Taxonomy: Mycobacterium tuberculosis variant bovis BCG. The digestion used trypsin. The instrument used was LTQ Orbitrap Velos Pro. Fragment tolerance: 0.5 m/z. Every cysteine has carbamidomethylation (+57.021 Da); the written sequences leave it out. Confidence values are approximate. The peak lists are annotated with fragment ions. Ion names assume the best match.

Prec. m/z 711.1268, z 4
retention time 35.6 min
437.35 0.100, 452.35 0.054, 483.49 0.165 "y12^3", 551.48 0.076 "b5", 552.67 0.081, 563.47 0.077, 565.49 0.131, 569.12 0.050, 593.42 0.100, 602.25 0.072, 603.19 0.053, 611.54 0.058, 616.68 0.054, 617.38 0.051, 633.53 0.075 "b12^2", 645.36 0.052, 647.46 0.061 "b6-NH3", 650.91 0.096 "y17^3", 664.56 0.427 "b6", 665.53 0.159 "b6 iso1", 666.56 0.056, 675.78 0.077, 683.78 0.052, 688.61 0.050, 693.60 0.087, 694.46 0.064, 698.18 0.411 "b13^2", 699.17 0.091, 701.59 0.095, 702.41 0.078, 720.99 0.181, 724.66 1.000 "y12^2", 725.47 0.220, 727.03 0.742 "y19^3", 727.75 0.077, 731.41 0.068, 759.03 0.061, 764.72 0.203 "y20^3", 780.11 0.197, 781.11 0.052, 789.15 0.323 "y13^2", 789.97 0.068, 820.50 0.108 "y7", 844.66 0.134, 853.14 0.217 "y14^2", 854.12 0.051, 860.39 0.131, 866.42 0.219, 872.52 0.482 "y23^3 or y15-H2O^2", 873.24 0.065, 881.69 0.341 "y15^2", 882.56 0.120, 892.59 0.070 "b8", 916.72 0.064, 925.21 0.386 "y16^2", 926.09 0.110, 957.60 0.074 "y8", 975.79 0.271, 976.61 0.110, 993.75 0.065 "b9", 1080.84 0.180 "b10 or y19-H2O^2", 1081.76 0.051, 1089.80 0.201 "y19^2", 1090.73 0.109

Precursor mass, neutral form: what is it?
Computed: 2840.478 Da. Method: (m/z − 1.00728) × 4.

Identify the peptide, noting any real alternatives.
  VKPLLIPMTSGQEPFVFHGQFTPDR (confident)

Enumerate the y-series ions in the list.
y7, y8, y12, y13, y14, y15, y16, y17, y19 and y20.

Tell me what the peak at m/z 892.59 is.
The signal at m/z 892.59 corresponds to b8, namely the first 8 residues (VKPLLIPM), charge 1+.

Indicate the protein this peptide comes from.
Alpha-1,4-glucan:maltose-1-phosphate maltosyltransferase (glgE, P9WQ17), residues 91 to 115.